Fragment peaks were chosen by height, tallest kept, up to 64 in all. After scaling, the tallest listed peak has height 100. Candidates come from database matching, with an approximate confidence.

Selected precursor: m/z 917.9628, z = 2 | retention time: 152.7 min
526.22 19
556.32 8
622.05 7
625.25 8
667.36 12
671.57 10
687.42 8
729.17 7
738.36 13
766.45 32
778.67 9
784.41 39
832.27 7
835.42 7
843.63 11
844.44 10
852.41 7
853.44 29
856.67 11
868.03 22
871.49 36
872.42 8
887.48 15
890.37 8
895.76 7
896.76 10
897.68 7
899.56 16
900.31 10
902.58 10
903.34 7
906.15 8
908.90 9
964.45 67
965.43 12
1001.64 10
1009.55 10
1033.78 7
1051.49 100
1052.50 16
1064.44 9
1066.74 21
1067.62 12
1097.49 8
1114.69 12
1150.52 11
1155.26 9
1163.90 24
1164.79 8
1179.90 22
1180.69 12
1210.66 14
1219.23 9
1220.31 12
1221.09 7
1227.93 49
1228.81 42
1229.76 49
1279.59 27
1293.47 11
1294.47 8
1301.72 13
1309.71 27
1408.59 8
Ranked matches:
#1 SILLEEVSPELVC[Carbamidomethyl]SM[Oxidation]L, probability 99%
PTMs: carbamidomethylation on C13 and oxidation on M15 | Mass error: +0.4 ppm | Share of listed intensity explained: 47% | Bond coverage: 8 of 15 | From protein: Prosaposin (PSAP, P07602) | Residues: 370-385 | Taxon: Homo sapiens | Measured neutral mass: 1833.911 Da | Order not shown by the fragments: S1-L4, P9-E10, C13-L16
Peak assignments: 526.22 -> y(4); 556.32 -> b(5); 625.25 -> y(5); 667.36 -> b(6)-H2O; 738.36 -> y(6); 766.45 -> b(7)-H2O; 784.41 -> b(7); 853.44 -> b(8)-H2O; 871.49 -> b(8); 872.42 -> b(8) iso1; 908.90 -> p-H2O^2+; 964.45 -> y(8); 965.43 -> y(8) iso1; 1051.49 -> y(9); 1052.50 -> y(9) iso1; 1097.49 -> b(10); 1150.52 -> y(10); 1210.66 -> b(11); 1279.59 -> y(11); 1309.71 -> b(12); 1408.59 -> y(12)

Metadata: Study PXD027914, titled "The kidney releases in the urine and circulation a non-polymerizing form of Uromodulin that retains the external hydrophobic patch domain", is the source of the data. Sample origin: Homo sapiens. Conditions of this sample: method: Orbitrap Fusion Lumos, chymotrypsin digest, CID. The proteins were cleaved with chymotrypsin. For these spectra the fragmentation method was CID. Fragment m/z values are accurate only to about 0.5.